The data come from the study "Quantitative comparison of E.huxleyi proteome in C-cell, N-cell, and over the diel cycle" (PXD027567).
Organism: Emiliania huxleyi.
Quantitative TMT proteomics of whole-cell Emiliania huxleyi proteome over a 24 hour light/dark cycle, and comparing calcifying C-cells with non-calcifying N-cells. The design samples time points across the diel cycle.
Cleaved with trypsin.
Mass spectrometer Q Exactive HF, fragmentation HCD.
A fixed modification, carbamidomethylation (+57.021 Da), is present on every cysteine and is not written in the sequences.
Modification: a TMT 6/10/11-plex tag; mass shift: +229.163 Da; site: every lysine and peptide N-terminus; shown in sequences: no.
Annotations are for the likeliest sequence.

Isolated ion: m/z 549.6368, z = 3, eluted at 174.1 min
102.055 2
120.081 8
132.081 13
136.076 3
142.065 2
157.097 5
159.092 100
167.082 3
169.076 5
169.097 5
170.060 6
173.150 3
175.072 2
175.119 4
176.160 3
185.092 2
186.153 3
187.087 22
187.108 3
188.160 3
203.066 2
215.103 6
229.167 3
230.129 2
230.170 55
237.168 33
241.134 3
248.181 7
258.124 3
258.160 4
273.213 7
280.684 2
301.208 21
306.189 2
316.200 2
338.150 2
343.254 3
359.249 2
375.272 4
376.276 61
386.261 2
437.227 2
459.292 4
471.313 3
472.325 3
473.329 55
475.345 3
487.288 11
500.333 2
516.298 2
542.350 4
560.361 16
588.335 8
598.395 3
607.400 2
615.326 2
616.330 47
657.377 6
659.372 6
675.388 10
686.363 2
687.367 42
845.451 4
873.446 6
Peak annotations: 102.055 imm(E) | 157.097 int. SP-CO | 159.092 imm(W) | 167.082 int. SP-H2O | 175.072 int. DS-CO | 185.092 int. SP | 187.108 int. VD-CO | 203.066 int. DS | 215.103 int. VD | 230.129 int. AW-CO | 230.170 cleaved tag | 237.168 y2²⁺ | 258.124 int. AW | 273.213 a1 | 280.684 y3²⁺ | 301.208 b1 | 359.249 y1-NH3 | 376.276 y1 | 459.292 a2 | 473.329 y2 | 487.288 b2 | 542.350 y3-H2O | 560.361 y3 | 588.335 a3 | 616.330 b3 | 657.377 y4-H2O | 659.372 a4 | 675.388 y4 | 687.367 b4 | 845.451 a5 | 873.446 b5
Interpretation: AWEAWVDSPK 99%
Precursor mass error: +1.0 ppm | Backbone bonds with an ion: 9 of 9 | Neutral mass: 1645.889 Da | Order not fixed by the main ion series: none